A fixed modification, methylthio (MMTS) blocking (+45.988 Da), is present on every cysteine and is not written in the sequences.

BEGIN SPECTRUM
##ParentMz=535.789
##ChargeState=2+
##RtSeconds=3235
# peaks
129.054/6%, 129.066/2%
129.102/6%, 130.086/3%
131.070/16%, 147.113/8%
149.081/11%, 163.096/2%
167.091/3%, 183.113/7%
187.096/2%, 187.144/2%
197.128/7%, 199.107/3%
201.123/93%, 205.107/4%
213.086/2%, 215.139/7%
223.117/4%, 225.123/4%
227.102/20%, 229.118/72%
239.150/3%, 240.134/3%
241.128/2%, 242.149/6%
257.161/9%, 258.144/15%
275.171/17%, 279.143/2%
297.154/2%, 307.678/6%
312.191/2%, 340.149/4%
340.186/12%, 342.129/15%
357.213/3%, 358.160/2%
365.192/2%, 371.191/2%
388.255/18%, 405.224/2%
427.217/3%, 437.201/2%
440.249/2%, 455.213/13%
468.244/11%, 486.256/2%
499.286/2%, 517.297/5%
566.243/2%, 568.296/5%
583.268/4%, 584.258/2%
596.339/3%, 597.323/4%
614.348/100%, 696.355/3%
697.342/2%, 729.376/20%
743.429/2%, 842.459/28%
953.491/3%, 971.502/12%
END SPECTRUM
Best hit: VEIDPEIQK
Confidence in the match: fairly confident
Other contenders: VELDPEIQK (doubtful)
These differ only by I and L, which have the same mass.
Mods: none | Elemental formula: C47H79N11O17 | Theoretical neutral mass: 1069.5655 Da | Backbone bonds with an ion: 8 of 8 | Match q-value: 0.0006 | Protein match: Keratin, type II cytoskeletal 1 (KRT1, P04264) | Measured neutral mass: 1069.563 Da | Specificity: one end was not made by the enzyme
Peak annotations (first sequence): 129.102 -> y1-H2O, 130.086 -> y1-NH3, 147.113 -> y1, 199.107 -> int PE-CO, 201.123 -> a2, 213.086 -> int DP, 227.102 -> int PE, 229.118 -> b2, 242.149 -> int IQ, 257.161 -> y2-H2O, 258.144 -> y2-NH3, 275.171 -> y2, 307.678 -> y5(2+), 340.149 -> int EID-H2O, 340.186 -> int PEI, 342.129 -> int DPE, 358.160 -> int EID, 365.192 -> y6(2+), 371.191 -> int EIQ, 388.255 -> y3, 455.213 -> int EIDP, 468.244 -> int PEIQ, 486.256 -> y8(2+), 499.286 -> y4-H2O, 517.297 -> y4, 596.339 -> y5-H2O, 597.323 -> y5-NH3, 614.348 -> y5, 729.376 -> y6, 842.459 -> y7, 953.491 -> y8-H2O, 971.502 -> y8

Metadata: Sample source (organism): Marchantia polymorpha. The proteins had been digested by trypsin. Acquisition details: instrument Orbitrap Exploris 480, fragmentation HCD.